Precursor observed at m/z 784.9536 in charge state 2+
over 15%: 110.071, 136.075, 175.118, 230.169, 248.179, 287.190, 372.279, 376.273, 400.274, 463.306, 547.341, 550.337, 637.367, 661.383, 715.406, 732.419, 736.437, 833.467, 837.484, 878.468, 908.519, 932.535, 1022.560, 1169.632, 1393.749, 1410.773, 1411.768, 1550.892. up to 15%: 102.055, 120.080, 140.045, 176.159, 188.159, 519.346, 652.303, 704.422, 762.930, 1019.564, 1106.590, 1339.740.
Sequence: (+229.16)-GLFNATVSSSK(+229.16), confident, 99%
Elemental formula: C64[13C]8H119N15[15N]2O21 | Precursor error: -3.1 ppm | Matched intensity: 61% | Bond coverage: 10 of 10 | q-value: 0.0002 | Source protein: Conserved oligomeric Golgi complex subunit 1 (NEMVEDRAFT_v1g217973, A7SV62) | Protein positions: 579-589 | Protein's organism: Nematostella vectensis
Identified fragments:
120.080	imm(F)
230.169	intact tag
287.190	b1
372.279	a2
376.273	y1
400.274	b2
463.306	y2
519.346	a3
547.341	b3
550.337	y3
637.367	y4
661.383	b4
704.422	a5
732.419	b5
736.437	y5
833.467	b6
837.484	y6
908.519	y7
932.535	b7
1019.564	b8
1022.560	y8
1106.590	b9
1169.632	y9

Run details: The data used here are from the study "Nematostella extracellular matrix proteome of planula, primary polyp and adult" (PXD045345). Species: Nematostella vectensis. Sample conditions: material: decellularized mesoglea (extracellular matrix). The sample was digested using trypsin. The instrument in this experiment was Q Exactive.